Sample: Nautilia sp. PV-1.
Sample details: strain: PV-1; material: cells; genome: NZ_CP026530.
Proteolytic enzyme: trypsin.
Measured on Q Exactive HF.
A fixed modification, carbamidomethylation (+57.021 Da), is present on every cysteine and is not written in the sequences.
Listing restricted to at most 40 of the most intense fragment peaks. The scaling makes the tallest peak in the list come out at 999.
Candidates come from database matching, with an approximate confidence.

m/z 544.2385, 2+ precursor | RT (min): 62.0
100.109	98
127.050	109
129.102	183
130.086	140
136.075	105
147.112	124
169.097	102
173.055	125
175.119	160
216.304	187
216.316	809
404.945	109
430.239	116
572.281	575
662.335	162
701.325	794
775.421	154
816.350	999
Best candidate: GDVDESYFR
Confidence: 99%
Molecular formula: C47H66N12O18
Theoretical neutral mass: 1086.4618 Da
Precursor error: +0.6 ppm
Precursor neutral mass: 1086.462 Da
Marked peaks:
- Y immonium, 136.075
- b2+, 173.055
- y1+, 175.119
- y4+, 572.281
- y5+, 701.325
- y6+, 816.350